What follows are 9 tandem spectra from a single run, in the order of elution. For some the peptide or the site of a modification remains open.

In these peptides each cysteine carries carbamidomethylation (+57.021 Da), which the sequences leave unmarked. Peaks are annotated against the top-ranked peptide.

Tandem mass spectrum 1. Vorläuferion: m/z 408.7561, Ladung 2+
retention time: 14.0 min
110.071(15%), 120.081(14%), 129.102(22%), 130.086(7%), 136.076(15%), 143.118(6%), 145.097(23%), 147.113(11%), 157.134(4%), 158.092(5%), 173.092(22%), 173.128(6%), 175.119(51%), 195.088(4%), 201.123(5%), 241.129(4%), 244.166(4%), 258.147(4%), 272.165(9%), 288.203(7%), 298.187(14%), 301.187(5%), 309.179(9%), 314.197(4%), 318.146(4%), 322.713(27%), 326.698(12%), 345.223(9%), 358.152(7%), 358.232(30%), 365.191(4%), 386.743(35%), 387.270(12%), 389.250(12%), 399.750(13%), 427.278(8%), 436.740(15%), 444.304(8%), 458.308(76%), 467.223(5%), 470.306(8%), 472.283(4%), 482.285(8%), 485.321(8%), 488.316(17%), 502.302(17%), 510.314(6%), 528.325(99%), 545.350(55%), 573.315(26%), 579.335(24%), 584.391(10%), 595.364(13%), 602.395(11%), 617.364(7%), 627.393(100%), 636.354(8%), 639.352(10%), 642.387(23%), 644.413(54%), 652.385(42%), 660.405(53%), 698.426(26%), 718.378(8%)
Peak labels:
175.12 y1 +R
389.25 y3 +LT
545.35 y4 +R
644.41 y5 +V
322.71 y5²⁺
358.23 y6²⁺ +A
173.09 b2 +TA
642.39 b6
158.09 y1-NH3
528.33 y4-NH3
627.39 y5-NH3
314.20 y5-NH3²⁺
698.43 y6-NH3
145.10 a2
244.17 a3
399.75 parent-H2O²⁺
470.31 int VRLT
Top hit: TAVRLTR, 75%
Probably co-isolated: M(+15.99)VAIVDPHVAR (3+, m/z 408.56): b3 318.15, y3 345.22, y4 482.29, y5 579.34

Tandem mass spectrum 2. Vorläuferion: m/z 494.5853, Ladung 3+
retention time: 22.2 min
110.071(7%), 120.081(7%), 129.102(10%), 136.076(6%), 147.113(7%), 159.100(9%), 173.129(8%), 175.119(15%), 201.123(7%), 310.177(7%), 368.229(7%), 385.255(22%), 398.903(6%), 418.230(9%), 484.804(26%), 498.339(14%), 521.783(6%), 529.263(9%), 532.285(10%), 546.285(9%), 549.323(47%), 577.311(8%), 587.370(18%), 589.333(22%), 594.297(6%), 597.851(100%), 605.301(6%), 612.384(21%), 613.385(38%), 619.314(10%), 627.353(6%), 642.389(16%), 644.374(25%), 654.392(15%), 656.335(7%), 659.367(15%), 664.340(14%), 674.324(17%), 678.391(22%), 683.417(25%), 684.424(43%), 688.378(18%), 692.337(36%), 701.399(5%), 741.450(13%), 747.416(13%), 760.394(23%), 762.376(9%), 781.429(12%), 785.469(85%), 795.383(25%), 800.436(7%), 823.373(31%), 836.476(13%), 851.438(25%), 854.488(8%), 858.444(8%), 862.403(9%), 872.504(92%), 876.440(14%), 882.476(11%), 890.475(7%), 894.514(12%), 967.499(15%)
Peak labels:
147.11 y1 +K
418.23 y4 +AAE
546.29 y5 +Q
659.37 y6 +I
605.30 b5
692.34 b6 +S
823.37 b7 +M
129.10 y1-H2O
529.26 y5-NH3
674.32 b6-H2O
664.34 a6
795.38 a7
136.08 Imm-Y
Top hit: DRIGYSMIQAAEK, 90%
Precursor mass error: -0.2 ppm
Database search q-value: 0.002
Protein match: Cysteine synthase (A6XGU9)
Residues whose order the peaks leave open: D1-Y5, A10-E12

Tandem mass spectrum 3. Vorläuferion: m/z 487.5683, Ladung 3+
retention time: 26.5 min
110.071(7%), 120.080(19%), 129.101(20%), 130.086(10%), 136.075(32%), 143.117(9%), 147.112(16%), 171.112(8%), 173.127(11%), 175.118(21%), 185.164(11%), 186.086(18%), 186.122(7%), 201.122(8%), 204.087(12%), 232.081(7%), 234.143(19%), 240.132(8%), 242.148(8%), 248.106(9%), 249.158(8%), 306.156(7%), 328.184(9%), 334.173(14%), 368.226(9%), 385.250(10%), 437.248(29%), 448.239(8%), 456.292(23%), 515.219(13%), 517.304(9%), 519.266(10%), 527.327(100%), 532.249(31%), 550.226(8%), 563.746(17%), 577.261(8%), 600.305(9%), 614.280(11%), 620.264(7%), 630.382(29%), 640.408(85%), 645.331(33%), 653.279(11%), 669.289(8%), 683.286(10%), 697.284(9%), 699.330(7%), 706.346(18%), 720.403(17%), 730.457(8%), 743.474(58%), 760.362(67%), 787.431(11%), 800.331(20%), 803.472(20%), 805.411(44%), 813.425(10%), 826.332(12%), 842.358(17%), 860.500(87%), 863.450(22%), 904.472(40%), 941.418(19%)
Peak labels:
147.11 y1 +K
234.14 y2 +S
550.23 b5
706.35 b6 +R
805.41 b7 +V
563.75 b10²⁺ +SSM(+15.99)
614.28 b11²⁺ +T
129.10 y1-H2O
130.09 y1-NH3
Top hit: MALSM(+15.99)RVSSM(+15.99)TSK, 15%; alternatively M(+15.99)ALSMRVSSM(+15.99)TSK, 10%; alternatively M(+15.99)ALSM(+15.99)RVSSMTSK, 10%
Probably co-isolated: LGYLAAPIR (2+, m/z 487.29): b2 171.11, y1 175.12, b3 334.17, y3 385.25, y4 456.29, y5 527.33, y6 640.41, y7 803.47, y8 860.50

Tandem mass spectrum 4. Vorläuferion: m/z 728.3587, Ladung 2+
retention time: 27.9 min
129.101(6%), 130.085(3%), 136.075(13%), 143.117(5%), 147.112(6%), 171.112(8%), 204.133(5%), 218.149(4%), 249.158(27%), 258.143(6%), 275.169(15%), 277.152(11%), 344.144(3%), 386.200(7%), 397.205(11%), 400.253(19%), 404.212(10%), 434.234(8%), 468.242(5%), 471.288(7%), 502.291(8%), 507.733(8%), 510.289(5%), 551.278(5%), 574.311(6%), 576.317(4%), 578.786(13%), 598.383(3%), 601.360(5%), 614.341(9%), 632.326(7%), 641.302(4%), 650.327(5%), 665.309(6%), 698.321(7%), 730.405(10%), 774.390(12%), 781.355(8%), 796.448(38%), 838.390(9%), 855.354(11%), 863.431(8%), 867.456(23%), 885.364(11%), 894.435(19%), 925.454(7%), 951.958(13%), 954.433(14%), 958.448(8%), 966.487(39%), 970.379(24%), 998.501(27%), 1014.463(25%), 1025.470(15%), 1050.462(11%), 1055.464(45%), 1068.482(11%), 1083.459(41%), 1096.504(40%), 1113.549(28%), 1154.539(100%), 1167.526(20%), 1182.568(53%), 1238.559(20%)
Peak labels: no ion series assigned
Top hit: unassigned

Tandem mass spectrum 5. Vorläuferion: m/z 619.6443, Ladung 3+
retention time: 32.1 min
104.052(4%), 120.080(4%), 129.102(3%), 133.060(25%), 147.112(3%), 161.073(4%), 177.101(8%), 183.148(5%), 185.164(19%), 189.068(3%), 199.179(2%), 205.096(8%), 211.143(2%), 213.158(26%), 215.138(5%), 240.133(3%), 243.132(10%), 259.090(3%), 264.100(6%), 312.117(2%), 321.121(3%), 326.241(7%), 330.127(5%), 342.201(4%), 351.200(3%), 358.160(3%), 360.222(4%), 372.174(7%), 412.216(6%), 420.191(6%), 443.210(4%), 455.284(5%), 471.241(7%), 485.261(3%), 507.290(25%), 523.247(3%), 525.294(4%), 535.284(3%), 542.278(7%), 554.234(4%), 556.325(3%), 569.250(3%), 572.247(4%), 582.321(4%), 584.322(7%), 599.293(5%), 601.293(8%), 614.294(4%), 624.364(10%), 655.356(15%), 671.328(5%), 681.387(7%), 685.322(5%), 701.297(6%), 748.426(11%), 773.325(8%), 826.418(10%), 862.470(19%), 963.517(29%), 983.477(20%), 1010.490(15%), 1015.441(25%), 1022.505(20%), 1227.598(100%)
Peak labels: no ion series assigned
Top hit: unknown

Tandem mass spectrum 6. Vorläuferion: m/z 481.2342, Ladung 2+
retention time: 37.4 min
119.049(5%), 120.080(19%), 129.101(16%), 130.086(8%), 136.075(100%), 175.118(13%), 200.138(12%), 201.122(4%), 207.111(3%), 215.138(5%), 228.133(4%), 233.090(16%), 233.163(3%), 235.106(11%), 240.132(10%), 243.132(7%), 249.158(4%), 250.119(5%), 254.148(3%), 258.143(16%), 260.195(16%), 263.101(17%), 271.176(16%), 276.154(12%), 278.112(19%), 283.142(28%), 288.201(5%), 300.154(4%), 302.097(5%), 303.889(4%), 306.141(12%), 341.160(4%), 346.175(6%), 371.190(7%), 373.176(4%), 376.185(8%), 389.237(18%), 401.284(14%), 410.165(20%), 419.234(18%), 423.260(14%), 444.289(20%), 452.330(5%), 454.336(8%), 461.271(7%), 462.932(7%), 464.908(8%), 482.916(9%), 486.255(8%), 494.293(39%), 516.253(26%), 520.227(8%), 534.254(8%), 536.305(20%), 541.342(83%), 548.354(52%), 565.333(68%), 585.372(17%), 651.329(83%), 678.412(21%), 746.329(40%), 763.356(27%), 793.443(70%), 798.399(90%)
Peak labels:
276.15 y2 +EK
389.24 y3 +L
536.31 y4 +F
651.33 y5 +D
798.40 y6 +F
129.10 y1-H2O
130.09 y1-NH3
258.14 y2-H2O
283.14 a2
376.19 int DFL
120.08 Imm-F
136.08 Imm-Y
Top hit: YFDFLEK, 95%
Precursor mass error: -5.6 ppm
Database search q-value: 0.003
Protein match: 3-phosphoshikimate 1-carboxyvinyltransferase (PPAR00522_LOCUS12681, A0A7S0YHR7)
Residues whose order the peaks leave open: E6-K7

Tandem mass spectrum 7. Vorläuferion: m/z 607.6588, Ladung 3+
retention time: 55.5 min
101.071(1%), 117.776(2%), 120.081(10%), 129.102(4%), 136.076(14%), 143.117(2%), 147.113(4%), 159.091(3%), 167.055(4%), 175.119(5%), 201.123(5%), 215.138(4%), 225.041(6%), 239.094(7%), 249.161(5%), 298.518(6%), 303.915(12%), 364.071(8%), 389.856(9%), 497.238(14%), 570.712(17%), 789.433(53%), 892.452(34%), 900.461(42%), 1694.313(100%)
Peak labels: no ion series assigned
Top hit: unassigned

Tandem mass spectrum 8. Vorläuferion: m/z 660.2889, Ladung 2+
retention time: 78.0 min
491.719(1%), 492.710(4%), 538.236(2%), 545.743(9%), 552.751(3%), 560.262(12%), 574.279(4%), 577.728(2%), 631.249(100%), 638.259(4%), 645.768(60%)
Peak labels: no ion series assigned
Top hit: unidentified

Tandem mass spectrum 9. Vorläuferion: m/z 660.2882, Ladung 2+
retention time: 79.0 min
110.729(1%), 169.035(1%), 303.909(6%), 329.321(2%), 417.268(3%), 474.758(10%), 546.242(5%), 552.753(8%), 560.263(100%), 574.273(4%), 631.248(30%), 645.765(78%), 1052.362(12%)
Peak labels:
631.25 b5
Top hit: EEEKDEQQER, 40%

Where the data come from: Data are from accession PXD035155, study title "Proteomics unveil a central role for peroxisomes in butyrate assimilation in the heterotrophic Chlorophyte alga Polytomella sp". Organism: Polytomella sp. SAG 198.80. Experimental condition: strain: SAG 198.80; material: cells; medium: HAP medium with acetate (1 gC/L); time: exponential growth phase. The sample was digested using trypsin. MS used: Q Exactive HF.